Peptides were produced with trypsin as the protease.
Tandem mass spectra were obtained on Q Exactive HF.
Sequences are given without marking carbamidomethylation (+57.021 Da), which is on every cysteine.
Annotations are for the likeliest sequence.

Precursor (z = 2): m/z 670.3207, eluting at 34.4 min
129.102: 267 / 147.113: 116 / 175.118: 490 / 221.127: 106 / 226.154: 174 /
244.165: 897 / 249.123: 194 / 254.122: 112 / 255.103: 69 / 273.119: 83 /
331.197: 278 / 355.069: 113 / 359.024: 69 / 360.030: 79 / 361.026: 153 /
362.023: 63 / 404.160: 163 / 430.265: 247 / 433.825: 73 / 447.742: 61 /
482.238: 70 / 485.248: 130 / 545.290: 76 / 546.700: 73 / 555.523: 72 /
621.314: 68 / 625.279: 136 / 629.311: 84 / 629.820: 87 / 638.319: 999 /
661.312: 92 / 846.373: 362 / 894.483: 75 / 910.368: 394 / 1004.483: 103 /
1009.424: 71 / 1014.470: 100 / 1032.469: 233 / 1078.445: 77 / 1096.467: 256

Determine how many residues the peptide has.
11 amino acid residues.

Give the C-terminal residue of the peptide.
Lysine, symbol K.

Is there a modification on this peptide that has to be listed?
Affirmative: oxidation on M6.

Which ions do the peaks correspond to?
147.113 (y1 +K) | 244.165 (y2 +P) | 331.197 (y3 +S) | 430.265 (y4 +V) | 545.290 (y5 +D) | 485.248 (b4) | 910.368 (b7 +YM[+15.9949]D) | 1096.467 (b9 +VS) | 129.102 (y1-H2O) | 226.154 (y2-H2O) | 254.122 (b2-NH3) | 846.373 (b7-CH4SO) | 1032.469 (b9-CH4SO) | 638.319 (prec-CH4SO^2+) | 661.312 (prec-H2O^2+)

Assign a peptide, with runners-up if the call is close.
- NRVDYM[+15.9949]DVSPK [confident, 99%]

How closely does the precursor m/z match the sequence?
By calculation the m/z is 670.3192, which means an error of +2.3 ppm.

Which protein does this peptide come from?
DNA-directed RNA polymerase subunit beta (rpoB, A0ABM5M3Q1), residues 606 to 616.

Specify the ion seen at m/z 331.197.
m/z 331.197: y3, the last 3 residues (SPK), charge 1+.